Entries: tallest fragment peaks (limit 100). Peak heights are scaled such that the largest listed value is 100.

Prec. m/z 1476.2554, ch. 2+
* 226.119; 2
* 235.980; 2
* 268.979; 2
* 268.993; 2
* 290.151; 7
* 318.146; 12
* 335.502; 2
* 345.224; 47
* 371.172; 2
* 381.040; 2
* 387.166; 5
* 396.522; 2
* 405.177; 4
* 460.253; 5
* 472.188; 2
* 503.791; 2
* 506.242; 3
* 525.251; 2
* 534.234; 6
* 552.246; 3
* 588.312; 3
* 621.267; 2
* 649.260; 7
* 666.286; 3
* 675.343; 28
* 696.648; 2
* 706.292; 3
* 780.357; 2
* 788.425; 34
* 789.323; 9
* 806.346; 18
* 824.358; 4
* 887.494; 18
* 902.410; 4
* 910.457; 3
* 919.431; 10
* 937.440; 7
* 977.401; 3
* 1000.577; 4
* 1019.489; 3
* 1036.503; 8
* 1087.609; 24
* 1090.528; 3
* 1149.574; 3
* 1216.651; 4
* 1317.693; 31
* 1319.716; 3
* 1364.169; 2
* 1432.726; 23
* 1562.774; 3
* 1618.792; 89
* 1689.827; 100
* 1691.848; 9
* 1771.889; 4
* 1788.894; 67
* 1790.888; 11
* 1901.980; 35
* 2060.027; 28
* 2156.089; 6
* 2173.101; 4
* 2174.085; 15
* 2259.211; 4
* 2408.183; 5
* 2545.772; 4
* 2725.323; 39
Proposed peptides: {"ILPGYSFNGTIVAGEDTESLVLSQDGIR": "near certain"}
Modified residues: none
Calculated mass: 2950.4924 Da
Backbone bonds with an ion: 18 of 27
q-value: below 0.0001
Protein match: Efflux RND transporter periplasmic adaptor subunit (FUT82_12195, A0A0B7GRZ7)
Location: 249-276
Measured neutral mass: 2950.496 Da
Residues whose order the peaks leave open: P3-Y5, S6-F7, N8-T10, G14-E15, G26-R28
Peak annotations: y3 345.224, y4 460.253, y5 588.312, y6 675.343, y7 788.425, y8 887.494, y9 1000.577, y10 1087.609, y11 1216.651, y12 1317.693, y13 1432.726, y15 1618.792, y16 1689.827, y17 1788.894, y18 1901.980, y21 2174.085, y23 2408.183, y26 2725.323, y21-H2O 2156.089, internal PGY 318.146, internal PGYS 405.177, internal PGYSF 552.246, internal PGYSFN 666.286

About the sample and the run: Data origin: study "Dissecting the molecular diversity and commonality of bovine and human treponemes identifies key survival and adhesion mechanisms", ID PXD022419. Sample conditions: organism: Treponema phagedenis; material: cell pellet. The digesting enzyme was trypsin. For these measurements the instrument was Q Exactive.